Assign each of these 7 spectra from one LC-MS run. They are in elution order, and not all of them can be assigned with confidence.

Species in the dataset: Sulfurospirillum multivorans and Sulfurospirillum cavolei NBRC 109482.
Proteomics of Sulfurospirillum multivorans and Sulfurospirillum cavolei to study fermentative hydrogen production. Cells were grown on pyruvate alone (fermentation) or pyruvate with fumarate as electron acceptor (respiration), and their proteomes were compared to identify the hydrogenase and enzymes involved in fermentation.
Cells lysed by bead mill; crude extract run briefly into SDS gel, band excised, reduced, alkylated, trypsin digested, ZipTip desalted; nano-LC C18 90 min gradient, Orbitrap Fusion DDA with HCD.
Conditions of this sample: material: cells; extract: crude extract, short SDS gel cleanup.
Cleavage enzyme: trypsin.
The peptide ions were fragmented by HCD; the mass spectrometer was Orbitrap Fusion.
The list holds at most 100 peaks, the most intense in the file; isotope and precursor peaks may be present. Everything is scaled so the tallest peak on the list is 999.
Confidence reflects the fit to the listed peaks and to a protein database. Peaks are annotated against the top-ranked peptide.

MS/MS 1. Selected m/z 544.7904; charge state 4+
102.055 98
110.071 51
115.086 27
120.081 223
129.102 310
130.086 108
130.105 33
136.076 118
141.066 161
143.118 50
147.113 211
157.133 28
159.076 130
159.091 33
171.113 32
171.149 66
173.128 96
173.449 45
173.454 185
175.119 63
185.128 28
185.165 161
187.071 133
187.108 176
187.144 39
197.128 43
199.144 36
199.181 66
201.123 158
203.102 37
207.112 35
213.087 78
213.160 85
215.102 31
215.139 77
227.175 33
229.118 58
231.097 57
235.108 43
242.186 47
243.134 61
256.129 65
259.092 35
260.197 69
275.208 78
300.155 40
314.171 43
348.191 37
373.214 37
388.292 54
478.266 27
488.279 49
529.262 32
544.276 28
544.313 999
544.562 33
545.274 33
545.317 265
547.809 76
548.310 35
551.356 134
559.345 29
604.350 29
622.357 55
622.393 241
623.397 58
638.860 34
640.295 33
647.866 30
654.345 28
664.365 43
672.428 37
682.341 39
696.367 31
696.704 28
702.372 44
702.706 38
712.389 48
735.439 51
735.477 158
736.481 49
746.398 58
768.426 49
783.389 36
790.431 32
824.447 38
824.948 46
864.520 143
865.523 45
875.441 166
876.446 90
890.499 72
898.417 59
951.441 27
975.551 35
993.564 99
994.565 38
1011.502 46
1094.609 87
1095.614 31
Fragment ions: y1 = 147.113; y2 = 275.208; y5 = 622.393; y6 = 735.477; y7 = 864.520; y8 = 993.564; y13 2+ = 768.426; b2 = 229.118; y1-H2O = 129.102; y1-NH3 = 130.086; y8-H2O = 975.551; y8-H2O 2+ = 488.279; a2 = 201.123; int. IGE = 300.155; int. LSF = 348.191; imm E = 102.055; imm F = 120.081; y1-H2O isotope = 130.105; y5 isotope = 623.397; y6 isotope = 736.481; y7 isotope = 865.523; y8 isotope = 994.565
Matches: {"IN[+0.9840]EVSPKIGEDEELLSFKK": "probable, 85%"}
Modified residues: deamidation on N2 | Calculated monoisotopic mass: 2175.1311 Da | Mass error: +0.6 ppm | Share of listed intensity explained: 29% | Bonds covered: 8 of 18 | Protein match: DNA repair protein RecN (recN, A0AA86AKC6)

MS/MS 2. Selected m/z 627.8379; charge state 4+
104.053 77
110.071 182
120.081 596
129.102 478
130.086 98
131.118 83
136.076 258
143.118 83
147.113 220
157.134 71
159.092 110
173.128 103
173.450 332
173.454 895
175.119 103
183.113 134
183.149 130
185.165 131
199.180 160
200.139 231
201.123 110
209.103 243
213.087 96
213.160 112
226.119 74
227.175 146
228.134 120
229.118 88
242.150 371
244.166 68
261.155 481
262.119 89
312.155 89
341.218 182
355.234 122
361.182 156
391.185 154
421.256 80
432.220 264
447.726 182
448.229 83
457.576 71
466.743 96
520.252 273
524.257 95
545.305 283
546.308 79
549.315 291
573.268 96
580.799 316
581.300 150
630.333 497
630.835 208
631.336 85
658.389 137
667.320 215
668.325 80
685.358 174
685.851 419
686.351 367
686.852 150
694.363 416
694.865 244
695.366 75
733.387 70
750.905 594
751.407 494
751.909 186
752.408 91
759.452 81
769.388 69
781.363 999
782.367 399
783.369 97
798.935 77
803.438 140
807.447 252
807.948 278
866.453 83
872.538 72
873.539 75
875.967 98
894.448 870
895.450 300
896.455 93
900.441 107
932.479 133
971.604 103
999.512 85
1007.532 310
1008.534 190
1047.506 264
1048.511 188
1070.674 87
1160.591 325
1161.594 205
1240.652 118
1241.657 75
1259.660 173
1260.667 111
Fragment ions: y1 = 147.113; y2 = 261.155; y7 = 803.438; y8 = 932.479; y8 2+ = 466.743; y9 = 1047.506; y9 2+ = 524.257; y10 = 1160.591; y10 2+ = 580.799; y11 = 1259.660; y11 2+ = 630.333; y12 2+ = 694.363; y13 2+ = 750.905; y14 2+ = 807.447; b2 = 209.103; b5 = 520.252; b6 = 667.320; b7 = 781.363; b7 2+ = 391.185; b8 = 894.448; b8 2+ = 447.726; b9 = 1007.532; y1-H2O = 129.102; y1-NH3 = 130.086; y12-H2O 2+ = 685.358; y12-NH3 2+ = 685.851; y14-NH3 2+ = 798.935; a8 = 866.453; int. VL-CO = 185.165; int. IL-CO = 199.180; int. NI-CO = 200.139; int. LD-CO = 201.123; int. PD = 213.087; int. VL = 213.160; int. IL = 227.175; int. NI = 228.134; int. LD = 229.118; int. LQ = 242.150; int. FN = 262.119; int. PDV = 312.155; int. NIL = 341.218; int. LLQ = 355.234; int. PDVFN = 573.268; int. PDVFNI = 686.351; imm H = 110.071; imm F = 120.081; b8 2+ isotope = 448.229; y10 2+ isotope = 581.300; y11 2+ isotope = 630.835; y11 2+ 2nd isotope = 631.336; b6 isotope = 668.325; y12 2+ isotope = 694.865; y12 2+ 2nd isotope = 695.366; y13 2+ isotope = 751.407; y13 2+ 2nd isotope = 751.909; y13 2+ 3rd isotope = 752.408; b7 isotope = 782.367; b7 2nd isotope = 783.369; y14 2+ isotope = 807.948; b8 isotope = 895.450; b8 2nd isotope = 896.455; b9 isotope = 1008.534; y9 isotope = 1048.511; y10 isotope = 1161.594; y11 isotope = 1260.667
Matches: {"AHPDVFNILLQVLDEGRLTDNK at M+1": "confident, 99%"}
Modified residues: none | Calculated monoisotopic mass: 2506.3180 Da | Share of listed intensity explained: 75% | Bonds covered: 14 of 21

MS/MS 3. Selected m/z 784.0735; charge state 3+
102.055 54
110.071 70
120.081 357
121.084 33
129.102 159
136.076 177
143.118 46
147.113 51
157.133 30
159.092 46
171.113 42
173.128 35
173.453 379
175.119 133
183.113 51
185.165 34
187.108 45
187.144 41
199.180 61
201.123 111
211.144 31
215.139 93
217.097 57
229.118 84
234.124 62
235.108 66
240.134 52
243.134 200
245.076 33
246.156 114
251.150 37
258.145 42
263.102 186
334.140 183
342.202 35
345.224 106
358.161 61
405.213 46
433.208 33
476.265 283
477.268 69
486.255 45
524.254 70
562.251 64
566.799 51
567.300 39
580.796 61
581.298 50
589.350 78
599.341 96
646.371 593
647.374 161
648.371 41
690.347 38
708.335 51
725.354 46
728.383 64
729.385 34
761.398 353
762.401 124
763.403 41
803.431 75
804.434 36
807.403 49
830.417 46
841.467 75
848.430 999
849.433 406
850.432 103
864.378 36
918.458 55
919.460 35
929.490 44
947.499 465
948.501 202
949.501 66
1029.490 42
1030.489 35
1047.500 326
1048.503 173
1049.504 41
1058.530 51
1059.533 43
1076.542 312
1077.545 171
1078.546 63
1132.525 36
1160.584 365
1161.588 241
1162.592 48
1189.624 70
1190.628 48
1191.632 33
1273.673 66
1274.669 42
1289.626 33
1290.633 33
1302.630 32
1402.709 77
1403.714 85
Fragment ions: y1 = 175.119; y2 = 246.156; y3 = 345.224; y4 = 476.265; y5 = 589.350; y6 = 646.371; y7 = 761.398; y8 = 848.430; y9 = 947.499; y10 = 1076.542; y11 = 1189.624; b2 = 263.102; b3 = 334.140; b4 = 433.208; b5 = 562.251; b6 = 690.347; b7 = 803.431; b8 = 918.458; b9 = 1047.500; b9 2+ = 524.254; b10 = 1160.584; b10 2+ = 580.796; b11 = 1273.673; b12 = 1402.709; y8-H2O = 830.417; y9-H2O = 929.490; y10-H2O = 1058.530; b9-H2O = 1029.490; a2 = 235.108; a4 = 405.213; int. AV-CO = 143.118; int. AV = 171.113; int. VS = 187.108; int. VE-CO = 201.123; int. EI-CO = 215.139; int. VE = 229.118; int. EK-H2O = 240.134; int. EI = 243.134; int. DE = 245.076; int. EK = 258.145; int. LEV = 342.202; int. IDE = 358.161; int. EKID = 486.255; imm E = 102.055; imm F = 120.081; imm F isotope = 121.084; y4 isotope = 477.268; b10 2+ isotope = 581.298; y6 isotope = 647.374; y7 isotope = 762.401; y7 2nd isotope = 763.403; b7 isotope = 804.434; y8 isotope = 849.433; y8 2nd isotope = 850.432; b8 isotope = 919.460; y9 isotope = 948.501; y9 2nd isotope = 949.501; b9-H2O isotope = 1030.489; b9 isotope = 1048.503; b9 2nd isotope = 1049.504; y10-H2O isotope = 1059.533; y10 isotope = 1077.545; y10 2nd isotope = 1078.546; b10 isotope = 1161.588; b10 2nd isotope = 1162.592; y11 isotope = 1190.628; y11 2nd isotope = 1191.632; b11 isotope = 1274.669; b12 isotope = 1403.714
Matches: {"FDAVEKIDEILEVSDGIMVAR at M+1": "confident, 99%"}
Modified residues: none | Calculated monoisotopic mass: 2348.1934 Da | Share of listed intensity explained: 82% | Bonds covered: 19 of 20

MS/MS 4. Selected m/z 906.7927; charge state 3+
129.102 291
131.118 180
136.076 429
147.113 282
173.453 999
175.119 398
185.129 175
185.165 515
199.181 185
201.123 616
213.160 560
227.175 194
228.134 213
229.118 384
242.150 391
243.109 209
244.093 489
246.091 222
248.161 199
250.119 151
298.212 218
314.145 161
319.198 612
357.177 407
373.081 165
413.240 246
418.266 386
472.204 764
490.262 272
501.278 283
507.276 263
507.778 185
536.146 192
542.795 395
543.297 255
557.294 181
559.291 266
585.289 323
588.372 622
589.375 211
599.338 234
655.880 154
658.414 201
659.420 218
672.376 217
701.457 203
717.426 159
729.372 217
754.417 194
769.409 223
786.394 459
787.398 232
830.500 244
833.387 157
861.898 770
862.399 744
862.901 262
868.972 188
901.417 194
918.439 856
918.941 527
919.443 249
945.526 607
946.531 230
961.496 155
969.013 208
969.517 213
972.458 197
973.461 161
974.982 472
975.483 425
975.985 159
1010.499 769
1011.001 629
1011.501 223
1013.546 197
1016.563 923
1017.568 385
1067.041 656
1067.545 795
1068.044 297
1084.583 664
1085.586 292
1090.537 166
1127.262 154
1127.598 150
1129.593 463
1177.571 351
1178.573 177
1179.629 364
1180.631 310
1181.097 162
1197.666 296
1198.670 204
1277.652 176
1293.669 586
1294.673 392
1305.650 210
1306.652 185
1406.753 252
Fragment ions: y1 = 175.119; y4 = 490.262; y6 = 717.426; y8 = 961.496; y9 = 1090.537; y10 = 1177.571; y14 2+ = 833.387; y15 2+ = 861.898; y16 2+ = 918.439; y17 2+ = 974.982; y18 2+ = 1010.499; y19 2+ = 1067.041; y21 2+ = 1181.097; b2 = 229.118; b3 = 357.177; b4 = 472.204; b5 = 585.289; b7 = 769.409; a2 = 201.123; a5 = 557.294; int. IIA = 298.212; int. DIIA = 413.240; y15 2+ isotope = 862.399; y15 2+ 2nd isotope = 862.901; y16 2+ isotope = 918.941; y16 2+ 2nd isotope = 919.443; y17 2+ isotope = 975.483; y17 2+ 2nd isotope = 975.985; y18 2+ isotope = 1011.001; y18 2+ 2nd isotope = 1011.501; y19 2+ isotope = 1067.545; y19 2+ 2nd isotope = 1068.044; y10 isotope = 1178.573
Matches: {"DLQDIIAILGMDELSEEDKVTVDR at M+1": "confident, 99%"}
Modified residues: none | Calculated monoisotopic mass: 2716.3477 Da | Share of listed intensity explained: 39% | Bonds covered: 15 of 23 | Protein match: ATP synthase subunit beta (atpD, A0AA86AK08)

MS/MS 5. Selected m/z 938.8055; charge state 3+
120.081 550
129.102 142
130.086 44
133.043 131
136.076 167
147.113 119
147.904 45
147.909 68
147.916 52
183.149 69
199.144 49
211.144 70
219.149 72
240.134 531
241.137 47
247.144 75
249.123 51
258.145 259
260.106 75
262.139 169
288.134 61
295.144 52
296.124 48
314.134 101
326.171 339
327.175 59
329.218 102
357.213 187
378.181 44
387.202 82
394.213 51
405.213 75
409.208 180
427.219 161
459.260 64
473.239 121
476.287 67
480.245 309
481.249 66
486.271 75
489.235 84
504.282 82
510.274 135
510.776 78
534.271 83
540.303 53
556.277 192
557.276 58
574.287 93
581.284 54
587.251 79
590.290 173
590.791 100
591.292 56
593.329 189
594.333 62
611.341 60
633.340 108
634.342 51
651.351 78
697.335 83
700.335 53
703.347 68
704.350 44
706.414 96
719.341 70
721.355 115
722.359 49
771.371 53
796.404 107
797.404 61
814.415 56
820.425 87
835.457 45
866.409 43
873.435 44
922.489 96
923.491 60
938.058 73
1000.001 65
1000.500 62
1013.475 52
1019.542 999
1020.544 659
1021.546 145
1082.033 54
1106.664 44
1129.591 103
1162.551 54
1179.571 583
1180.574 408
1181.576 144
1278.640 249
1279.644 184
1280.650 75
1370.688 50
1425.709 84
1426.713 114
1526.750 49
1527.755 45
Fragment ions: y1 = 147.113; y2 = 262.139; y3 = 409.208; y4 = 480.245; y5 = 593.329; y6 = 706.414; y7 = 835.457; y8 = 922.489; y9 = 1019.542; y9 2+ = 510.274; y10 = 1179.571; y10 2+ = 590.290; y11 = 1278.640; y12 = 1425.709; y13 = 1526.750; y17 2+ = 1000.001; b3 = 258.145; b4 = 357.213; b5 = 504.282; b6 = 651.351; b7 = 814.415; y1-H2O = 129.102; y1-NH3 = 130.086; y10-NH3 = 1162.551; y10-H2O 2+ = 581.284; b3-H2O = 240.134; b5-H2O = 486.271; b6-H2O = 633.340; b7-H2O = 796.404; a4 = 329.218; a5 = 476.287; int. PL-CO = 183.149; int. VV = 199.144; int. PL = 211.144; int. VF-CO = 219.149; int. VF = 247.144; int. FT = 249.123; int. VC[+57.0215] = 260.106; int. FF = 295.144; int. PSE-H2O = 296.124; int. PSE = 314.134; int. PLD = 326.171; int. VFF = 394.213; int. PSEI = 427.219; int. PLDF = 473.239; int. YPLD = 489.235; int. PSEII = 540.303; int. VFFY = 557.276; int. PLDFT = 574.287; int. PSEIIA = 611.341; int. PLDFTF = 721.355; imm F = 120.081; imm C(cam) = 133.043; imm Y = 136.076; b3-H2O isotope = 241.137; int. PLD isotope = 327.175; y4 isotope = 481.249; y9 2+ isotope = 510.776; y10 2+ isotope = 590.791; y10 2+ 2nd isotope = 591.292; y5 isotope = 594.333; b6-H2O isotope = 634.342; int. PLDFTF isotope = 722.359; b7-H2O isotope = 797.404; y8 isotope = 923.491; y17 2+ isotope = 1000.500; y9 isotope = 1020.544; y9 2nd isotope = 1021.546; y10 isotope = 1180.574; y10 2nd isotope = 1181.576; y11 isotope = 1279.644; y11 2nd isotope = 1280.650; y12 isotope = 1426.713; y13 isotope = 1527.755
Matches: {"GTVVFFYPLDFTFVC[+57.0215]PSEIIAFDK at M+2": "confident, 99%"}
Modified residues: carbamidomethylation on C15 | Calculated monoisotopic mass: 2811.3870 Da | Share of listed intensity explained: 86% | Bonds covered: 18 of 23 | Protein match: 26 kDa antigen (SMUL_0301, A0AA86DX45)

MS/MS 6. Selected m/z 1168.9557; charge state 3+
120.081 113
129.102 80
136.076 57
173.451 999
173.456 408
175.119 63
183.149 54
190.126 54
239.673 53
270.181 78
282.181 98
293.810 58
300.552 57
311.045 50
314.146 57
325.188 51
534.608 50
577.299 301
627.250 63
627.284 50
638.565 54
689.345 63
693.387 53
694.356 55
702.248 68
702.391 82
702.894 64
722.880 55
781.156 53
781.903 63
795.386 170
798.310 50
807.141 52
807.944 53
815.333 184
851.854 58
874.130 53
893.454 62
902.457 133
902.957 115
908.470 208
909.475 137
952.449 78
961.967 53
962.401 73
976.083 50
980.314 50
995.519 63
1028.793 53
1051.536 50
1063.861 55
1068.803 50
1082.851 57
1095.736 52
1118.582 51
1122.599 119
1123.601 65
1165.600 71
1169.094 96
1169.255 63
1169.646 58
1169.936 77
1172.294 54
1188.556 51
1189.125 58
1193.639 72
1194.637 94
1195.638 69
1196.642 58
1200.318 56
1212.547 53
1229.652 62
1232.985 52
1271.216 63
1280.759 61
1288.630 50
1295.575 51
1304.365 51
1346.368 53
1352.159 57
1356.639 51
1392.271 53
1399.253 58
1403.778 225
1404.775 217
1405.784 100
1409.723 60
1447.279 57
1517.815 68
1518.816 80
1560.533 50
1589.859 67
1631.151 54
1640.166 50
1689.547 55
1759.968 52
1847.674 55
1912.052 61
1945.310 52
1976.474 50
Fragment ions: y1 = 175.119; y7 = 795.386; y8 = 908.470; y10 = 1122.599; y11 = 1193.639; y13 = 1403.778; y13 2+ = 702.391; y14 = 1517.815; b3 = 270.181; b11 = 1165.600; b13 2+ = 689.345; b18 2+ = 902.457; b21 2+ = 1051.536; b28 2+ = 1399.253; y13-H2O 2+ = 693.387; b18-H2O 2+ = 893.454; a2 = 129.102; int. PLA = 282.181; int. AGQG = 314.146; int. NPL = 325.188; imm F = 120.081; y13 2+ isotope = 702.894; b18 2+ isotope = 902.957; y8 isotope = 909.475; y10 isotope = 1123.601; y11 isotope = 1194.637; y11 2nd isotope = 1195.638; y11 3rd isotope = 1196.642; y13 isotope = 1404.775; y13 2nd isotope = 1405.784; y14 isotope = 1518.816
Matches: {"VGLFEPIH[+57.0215]GSAPDIAGQGIANPLATILSASMMLR": "possible, 40%"}

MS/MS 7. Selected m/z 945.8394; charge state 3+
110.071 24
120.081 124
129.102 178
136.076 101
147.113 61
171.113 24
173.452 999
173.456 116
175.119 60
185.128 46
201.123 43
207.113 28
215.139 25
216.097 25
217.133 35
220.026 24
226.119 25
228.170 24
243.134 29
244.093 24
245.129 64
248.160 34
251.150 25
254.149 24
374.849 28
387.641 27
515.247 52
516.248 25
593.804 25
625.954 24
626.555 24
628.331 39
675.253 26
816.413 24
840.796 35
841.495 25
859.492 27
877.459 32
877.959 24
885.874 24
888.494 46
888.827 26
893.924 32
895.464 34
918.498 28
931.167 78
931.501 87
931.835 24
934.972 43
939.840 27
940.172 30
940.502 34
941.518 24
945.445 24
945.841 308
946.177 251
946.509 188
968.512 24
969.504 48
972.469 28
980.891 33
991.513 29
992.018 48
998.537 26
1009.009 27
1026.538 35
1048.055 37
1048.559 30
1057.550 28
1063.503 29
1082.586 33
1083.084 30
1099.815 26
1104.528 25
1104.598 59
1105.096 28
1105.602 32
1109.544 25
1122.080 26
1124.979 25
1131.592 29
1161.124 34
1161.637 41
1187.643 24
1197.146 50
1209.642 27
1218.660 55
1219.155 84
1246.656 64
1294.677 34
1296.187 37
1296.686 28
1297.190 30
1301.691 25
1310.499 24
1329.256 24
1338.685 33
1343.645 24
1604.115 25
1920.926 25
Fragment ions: y1 = 147.113; y2 = 248.160; y13 = 1343.645; y17 2+ = 877.459; y18 2+ = 934.972; y19 2+ = 991.513; y20 2+ = 1048.055; y21 2+ = 1104.598; y23 2+ = 1218.660; y25 3+ = 888.494; b5 = 515.247; b6 = 628.331; b25 2+ = 1294.677; y1-H2O = 129.102; y23-H2O 2+ = 1209.642; b20-NH3 2+ = 1057.550; parent-H2O 3+ = 939.840; parent 3+ = 945.841; b5 isotope = 516.248; y17 2+ isotope = 877.959; y25 3+ isotope = 888.827; parent-H2O 3+ isotope = 940.172; parent-H2O 3+ 2nd isotope = 940.502; parent 3+ isotope = 946.177; parent 3+ 2nd isotope = 946.509; y19 2+ isotope = 992.018; y20 2+ isotope = 1048.559; y21 2+ isotope = 1105.096; y21 2+ 2nd isotope = 1105.602; y23 2+ isotope = 1219.155
Matches: {"GDVKDILLLDVTPLSLGIETLGGVMTK with a calcium ion in place of two protons (+37.947 Da) (unlocalised)": "possible, 40%"}